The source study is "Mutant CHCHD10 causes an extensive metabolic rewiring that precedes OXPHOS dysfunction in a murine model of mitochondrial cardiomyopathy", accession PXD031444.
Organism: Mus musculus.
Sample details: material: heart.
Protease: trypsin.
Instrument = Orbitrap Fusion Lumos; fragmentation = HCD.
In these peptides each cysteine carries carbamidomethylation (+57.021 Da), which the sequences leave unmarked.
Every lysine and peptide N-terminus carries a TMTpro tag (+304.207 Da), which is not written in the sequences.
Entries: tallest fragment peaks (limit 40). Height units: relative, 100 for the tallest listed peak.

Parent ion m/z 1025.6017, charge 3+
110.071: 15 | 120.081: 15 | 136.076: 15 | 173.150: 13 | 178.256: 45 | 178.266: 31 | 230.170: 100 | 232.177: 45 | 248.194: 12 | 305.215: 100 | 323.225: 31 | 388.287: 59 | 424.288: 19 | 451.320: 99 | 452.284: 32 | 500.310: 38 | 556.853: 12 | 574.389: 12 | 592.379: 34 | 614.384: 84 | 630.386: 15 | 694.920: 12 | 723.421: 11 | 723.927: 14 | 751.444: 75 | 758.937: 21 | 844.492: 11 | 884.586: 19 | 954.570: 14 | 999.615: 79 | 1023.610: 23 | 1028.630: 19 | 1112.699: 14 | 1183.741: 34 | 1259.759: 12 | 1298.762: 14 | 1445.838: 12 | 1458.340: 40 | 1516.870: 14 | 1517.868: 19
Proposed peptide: FKDIFQEIFDKHYK
Chance of being right: 99%
Other possibilities: none
Modifications: only the fixed ones
Formula: C122[13C]28H228N24[15N]8O35
Calculated mass: 3073.7747 Da
Share of listed intensity explained: 65%
From protein: Isocitrate dehydrogenase [NADP], mitochondrial (Idh2, P54071)
Protein's organism: Mus musculus
Order not shown by the fragments: none
Annotated peaks:
110.071: 15 Imm-H | 120.081: 15 Imm-F | 136.076: 15 Imm-Y | 173.150: 13 ? | 178.256: 45 ? | 178.266: 31 ? | 230.170: 100 ? | 232.177: 45 ? | 248.194: 12 ? | 305.215: 100 tag ion | 323.225: 31 ? | 388.287: 59 ? | 424.288: 19 a1 | 451.320: 99 y1 | 452.284: 32 b1 | 500.310: 38 b3 2+ | 556.853: 12 b4 2+ | 574.389: 12 ? | 592.379: 34 y4 2+ | 614.384: 84 y2 | 630.386: 15 b5 2+ | 694.920: 12 ? | 723.421: 11 y6 2+ | 723.927: 14 y6 2+ iso1 | 751.444: 75 y3 | 758.937: 21 b7 2+ | 844.492: 11 y8 2+ | 884.586: 19 b2 | 954.570: 14 ? | 999.615: 79 b3 | 1023.610: 23 ? | 1028.630: 19 ? | 1112.699: 14 b4 | 1183.741: 34 y4 | 1259.759: 12 b5 | 1298.762: 14 y5 | 1445.838: 12 y6 | 1458.340: 40 ? | 1516.870: 14 b7 | 1517.868: 19 b7 iso1